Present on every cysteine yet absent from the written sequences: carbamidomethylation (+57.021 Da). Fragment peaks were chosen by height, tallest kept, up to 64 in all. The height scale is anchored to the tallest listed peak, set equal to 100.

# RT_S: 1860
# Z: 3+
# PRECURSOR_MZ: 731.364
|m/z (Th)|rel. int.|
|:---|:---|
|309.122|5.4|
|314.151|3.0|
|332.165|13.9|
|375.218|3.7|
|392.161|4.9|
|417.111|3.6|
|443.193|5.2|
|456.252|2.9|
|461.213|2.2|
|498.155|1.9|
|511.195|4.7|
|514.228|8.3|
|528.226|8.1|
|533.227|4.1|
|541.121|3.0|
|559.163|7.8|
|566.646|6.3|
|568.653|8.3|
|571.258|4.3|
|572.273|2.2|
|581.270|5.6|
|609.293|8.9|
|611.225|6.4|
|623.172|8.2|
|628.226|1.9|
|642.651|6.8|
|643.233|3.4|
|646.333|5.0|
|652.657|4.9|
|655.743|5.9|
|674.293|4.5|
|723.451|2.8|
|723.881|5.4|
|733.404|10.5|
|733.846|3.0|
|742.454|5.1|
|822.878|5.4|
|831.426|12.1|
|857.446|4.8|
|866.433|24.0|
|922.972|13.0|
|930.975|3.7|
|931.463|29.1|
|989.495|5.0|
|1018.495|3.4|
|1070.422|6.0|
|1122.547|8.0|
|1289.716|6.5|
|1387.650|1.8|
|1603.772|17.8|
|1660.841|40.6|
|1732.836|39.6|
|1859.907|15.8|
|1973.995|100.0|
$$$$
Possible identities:
#1 SMIEAGASGVHFEDQLSSAKK 0.60
#2 something unlisted 0.40
Precursor neutral mass: 2191.070 Da
Peak identities:
314.151	b(3)-H2O
332.165	b(3)
443.193	b(4)-H2O
461.213	b(4)
514.228	b(5)-H2O
571.258	b(6)-H2O
857.446	y(17)-H2O++
866.433	y(17)++
930.975	y(18)++
1660.841	y(16)
1973.995	y(19)

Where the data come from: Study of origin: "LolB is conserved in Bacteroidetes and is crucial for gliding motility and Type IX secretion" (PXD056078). Sample origin: Flavobacterium johnsoniae. Protein digestion was performed with trypsin. What were the spectra measured on? timsTOF Pro.